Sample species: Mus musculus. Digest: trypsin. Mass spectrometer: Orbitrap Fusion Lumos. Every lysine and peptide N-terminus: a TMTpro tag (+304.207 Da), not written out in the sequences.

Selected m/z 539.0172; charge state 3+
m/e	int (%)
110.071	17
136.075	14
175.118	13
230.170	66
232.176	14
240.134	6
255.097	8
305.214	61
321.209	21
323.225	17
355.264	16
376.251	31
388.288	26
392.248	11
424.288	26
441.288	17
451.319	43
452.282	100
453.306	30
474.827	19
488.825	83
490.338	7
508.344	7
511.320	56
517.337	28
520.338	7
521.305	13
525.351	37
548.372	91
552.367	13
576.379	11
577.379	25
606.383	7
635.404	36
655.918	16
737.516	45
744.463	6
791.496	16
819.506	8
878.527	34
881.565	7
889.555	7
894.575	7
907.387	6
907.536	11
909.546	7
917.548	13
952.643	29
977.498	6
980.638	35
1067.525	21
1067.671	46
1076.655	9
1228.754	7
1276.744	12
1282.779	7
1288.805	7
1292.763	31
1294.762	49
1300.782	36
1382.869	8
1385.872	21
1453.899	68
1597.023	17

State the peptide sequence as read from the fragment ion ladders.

In neutral form, the 3+ precursor at m/z 539.0172 has a mass of 1614.030 Da.

y ions: C-terminus first, starting mass water plus a proton (19.018):
y1 451.319: +432.301 = K(+304.21)
y2 548.372: +97.053 = P
y3 635.404: +87.032 = S
y? 791.496: +156.092 = a gap that could be R, or G + V
y? 878.527: +87.031 = S
Delta (MH+ - last y): 736.51 = K(+304.21) with the terminal +304.21

Take a proton (1.007) as the start and read the b series from the N-terminus:
b1 737.516: +736.509 = K(+304.21) with the terminal +304.21
b3 881.565: +144.049 = a gap that could be G + S
b4 980.638: +99.073 = V
b5 1067.671: +87.033 = S
Subtracting water and the last b ion from MH+: 529.36 = a gap that could be K(+304.21) + P

b 881.565 plus y 791.496 differs from the neutral mass plus two protons by 57.02 = G

The peptide assignment is KSGVSPK, for which the calculated mass is 1614.029 Da.

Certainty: near certain
Assigned peaks: 305.214 = intact tag, 441.288 = b3++, 451.319 = y1, 548.372 = y2, 635.404 = y3, 737.516 = b1, 791.496 = y5, 878.527 = y6, 881.565 = b3, 952.643 = a4, 980.638 = b4, 1067.671 = b5